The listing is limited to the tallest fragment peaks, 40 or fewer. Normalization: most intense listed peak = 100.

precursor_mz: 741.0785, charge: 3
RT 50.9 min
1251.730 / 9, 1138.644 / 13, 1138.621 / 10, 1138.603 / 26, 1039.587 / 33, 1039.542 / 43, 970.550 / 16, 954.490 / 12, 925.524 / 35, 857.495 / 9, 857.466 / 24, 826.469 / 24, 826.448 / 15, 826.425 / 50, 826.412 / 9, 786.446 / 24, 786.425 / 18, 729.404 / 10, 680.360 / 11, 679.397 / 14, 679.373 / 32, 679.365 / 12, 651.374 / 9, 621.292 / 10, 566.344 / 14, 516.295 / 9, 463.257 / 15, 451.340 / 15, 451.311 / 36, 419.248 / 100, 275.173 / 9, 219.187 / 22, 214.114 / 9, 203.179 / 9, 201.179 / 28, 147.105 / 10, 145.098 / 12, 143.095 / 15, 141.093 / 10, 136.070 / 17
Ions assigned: 451.31 y1 +K(itraq8) | 566.34 y2 +D | 729.40 y3 +Y | 786.43 y4 +G | 857.47 y5 +A | 970.55 y6 +L | 419.25 b1 +(itraq8)-N | 679.37 b3 +PY | 826.45 b4 +F | 925.52 b5 +V | 1039.54 b6 +N | 1138.62 b7 +V | 651.37 a3
Ranking:
#1 (itraq8)-NPYFVNVLLAGYDK(itraq8)	99%
Formula: C91[13C]14H161N23[15N]2O27
Bonds covered: 12 of 13
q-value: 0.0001

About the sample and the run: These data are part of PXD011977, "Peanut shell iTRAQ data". Sampled organism(s): Arachis hypogaea. Experimental condition: run type: fraction series; material: shell; extract: high-pH reversed-phase peptide fraction; itraq channels: mixed treatment conditions. Protease: trypsin. The spectra were recorded on TripleTOF 5600.